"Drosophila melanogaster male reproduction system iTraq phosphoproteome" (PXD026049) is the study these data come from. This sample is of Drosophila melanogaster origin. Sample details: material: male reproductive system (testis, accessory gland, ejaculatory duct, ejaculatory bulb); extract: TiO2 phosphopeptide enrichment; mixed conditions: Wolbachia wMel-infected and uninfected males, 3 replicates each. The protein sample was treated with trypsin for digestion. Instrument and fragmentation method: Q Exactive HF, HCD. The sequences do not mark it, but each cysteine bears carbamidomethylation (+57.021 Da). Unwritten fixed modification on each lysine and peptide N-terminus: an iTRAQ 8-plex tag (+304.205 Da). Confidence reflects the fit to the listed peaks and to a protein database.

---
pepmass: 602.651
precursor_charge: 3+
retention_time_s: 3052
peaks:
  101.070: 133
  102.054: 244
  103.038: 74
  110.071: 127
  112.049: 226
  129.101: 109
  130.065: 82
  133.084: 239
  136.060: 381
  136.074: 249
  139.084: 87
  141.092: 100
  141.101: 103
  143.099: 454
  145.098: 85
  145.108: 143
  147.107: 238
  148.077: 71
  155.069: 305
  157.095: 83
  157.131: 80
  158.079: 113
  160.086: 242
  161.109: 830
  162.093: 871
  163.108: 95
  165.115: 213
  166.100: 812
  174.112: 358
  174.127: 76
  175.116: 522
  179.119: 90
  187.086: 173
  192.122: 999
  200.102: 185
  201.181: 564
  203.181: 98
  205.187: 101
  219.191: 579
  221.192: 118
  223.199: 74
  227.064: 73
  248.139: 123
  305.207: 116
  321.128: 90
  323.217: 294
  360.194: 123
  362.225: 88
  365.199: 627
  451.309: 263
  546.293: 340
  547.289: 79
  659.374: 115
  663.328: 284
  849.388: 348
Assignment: GWDEGVAQLSVGQR (90%)
Modified residues: only the fixed ones
Intensity explained: 17%
Cleavages seen: 7 of 13
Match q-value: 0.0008
Protein match: Peptidyl-prolyl cis-trans isomerase Fkbp12 (Fkbp12, P48375)
Species: Drosophila melanogaster
Order not fixed by the main ion series: W2-D3, E4-G5, V6-Q8, S10-V11, G12-Q13
Ion assignments: 175.12 -> y1 | 360.19 -> y3 | 546.29 -> y5 | 659.37 -> y6 | 362.23 -> b1 | 663.33 -> b3 | 849.39 -> b5 | 101.07 -> imm Q | 102.05 -> imm E | 305.21 -> cleaved tag